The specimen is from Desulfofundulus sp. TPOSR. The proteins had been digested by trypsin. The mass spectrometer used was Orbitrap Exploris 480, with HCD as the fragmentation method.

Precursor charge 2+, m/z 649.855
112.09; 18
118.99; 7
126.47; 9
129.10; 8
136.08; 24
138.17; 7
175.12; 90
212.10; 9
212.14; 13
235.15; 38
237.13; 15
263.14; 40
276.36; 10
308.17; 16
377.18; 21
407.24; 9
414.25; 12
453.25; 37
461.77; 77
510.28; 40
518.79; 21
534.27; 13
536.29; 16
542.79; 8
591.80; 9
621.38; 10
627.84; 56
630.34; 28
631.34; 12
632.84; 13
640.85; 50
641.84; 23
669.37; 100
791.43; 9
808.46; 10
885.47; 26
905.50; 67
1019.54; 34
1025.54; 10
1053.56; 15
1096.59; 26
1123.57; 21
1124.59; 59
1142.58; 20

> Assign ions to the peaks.
ion	m/z
imm. R-NH3	112.09
imm. Y	136.08
y1	175.12
NP internal	212.10
a2	235.15
b2	263.14
b3	377.18
y4	414.25
y9-NH3²⁺	453.25
y9²⁺	461.77
y10-NH3²⁺	510.28
y10²⁺	518.79
y11-NH3²⁺	591.80
b5	630.34
parent-H2O²⁺	640.85
y7	669.37
y8-NH3	808.46
b8	885.47
y9-NH3	905.50
y10-NH3	1019.54
b10	1053.56
a11	1096.59
b11	1124.59

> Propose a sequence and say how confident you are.
VYNPRPGTPAAR
Match confidence: 99%

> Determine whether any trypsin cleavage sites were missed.
None were missed.

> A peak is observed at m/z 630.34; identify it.
mz=630.34; ion=b5; description=the first 5 residues (VYNPR), charge 1+

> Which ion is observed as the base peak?
You are looking at y7 at m/z 669.37, which corresponds to the last 7 residues (PGTPAAR), charge 1+.